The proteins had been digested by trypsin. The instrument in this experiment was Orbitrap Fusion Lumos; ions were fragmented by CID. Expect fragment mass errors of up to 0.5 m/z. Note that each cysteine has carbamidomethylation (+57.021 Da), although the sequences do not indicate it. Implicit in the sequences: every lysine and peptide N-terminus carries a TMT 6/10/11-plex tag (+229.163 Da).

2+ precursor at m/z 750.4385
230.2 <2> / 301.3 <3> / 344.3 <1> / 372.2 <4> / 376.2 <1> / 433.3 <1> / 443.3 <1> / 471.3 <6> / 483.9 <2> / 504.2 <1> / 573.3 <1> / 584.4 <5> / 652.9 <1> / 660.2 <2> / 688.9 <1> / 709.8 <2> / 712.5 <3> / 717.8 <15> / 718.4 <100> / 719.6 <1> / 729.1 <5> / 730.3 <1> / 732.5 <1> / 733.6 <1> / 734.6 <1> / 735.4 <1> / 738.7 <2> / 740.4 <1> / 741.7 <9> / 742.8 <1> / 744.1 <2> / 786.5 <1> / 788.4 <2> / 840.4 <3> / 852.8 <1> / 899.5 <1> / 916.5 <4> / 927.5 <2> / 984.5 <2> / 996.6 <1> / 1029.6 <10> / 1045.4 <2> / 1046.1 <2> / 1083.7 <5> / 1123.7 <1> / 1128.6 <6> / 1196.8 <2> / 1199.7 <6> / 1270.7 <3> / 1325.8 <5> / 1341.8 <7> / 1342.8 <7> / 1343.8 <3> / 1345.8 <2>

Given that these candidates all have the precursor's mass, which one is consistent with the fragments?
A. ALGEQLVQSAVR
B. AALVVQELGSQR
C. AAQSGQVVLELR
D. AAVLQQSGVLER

D, namely AAVLQQSGVLER. How many b and y ions match? 5 for A, 8 for B, 6 for C and 18 for D.

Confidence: 0.99
Annotation: 301.3 b1+; 372.2 b2+; 471.3 b3+; 573.3 y5+; 584.4 b4+; 660.2 y6+; 712.5 b5+; 741.7 prec-H2O++; 788.4 y7+; 840.4 b6+; 916.5 y8+; 927.5 b7+; 984.5 b8+; 1029.6 y9+; 1083.7 b9+; 1128.6 y10+; 1196.8 b10+; 1199.7 y11+; 1325.8 b11+